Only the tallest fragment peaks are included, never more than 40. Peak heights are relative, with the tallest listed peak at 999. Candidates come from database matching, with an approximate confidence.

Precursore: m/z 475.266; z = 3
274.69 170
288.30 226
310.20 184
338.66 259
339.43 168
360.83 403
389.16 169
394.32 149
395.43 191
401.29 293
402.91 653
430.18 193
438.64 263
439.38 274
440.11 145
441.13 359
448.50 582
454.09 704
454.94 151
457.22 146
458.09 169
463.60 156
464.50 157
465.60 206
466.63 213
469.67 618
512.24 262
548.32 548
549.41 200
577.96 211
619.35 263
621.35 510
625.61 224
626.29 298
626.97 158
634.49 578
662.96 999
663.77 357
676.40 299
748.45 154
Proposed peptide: VGLGHGNLGAM[Oxidation]LLR
Match probability: 0.99
Close rivals: -
Formula: C61H106N20O17S | Intensity explained: 38% | Bond coverage: 9 of 13 | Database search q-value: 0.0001 | Protein match: GGGtGRT protein (B2M23_11425, A0AAC9W3C5) | Measured neutral mass: 1422.776 Da
Fragment matches: y4 2+ at 274.69, y2 at 288.30, y6 2+ at 338.66, b9-H2O 2+ at 394.32, y7 2+ at 395.43, y3 at 401.29, b11 2+ at 512.24, y4 at 548.32, y11 2+ at 577.96, y5 at 619.35, y12 2+ at 634.49, y13 2+ at 662.96, y6 at 676.40, b8 at 748.45

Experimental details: The specimen is from Eubacterium limosum. Digestion was done with trypsin. Instrument: Orbitrap Fusion. MS2 resolution: low (0.5 m/z tolerance).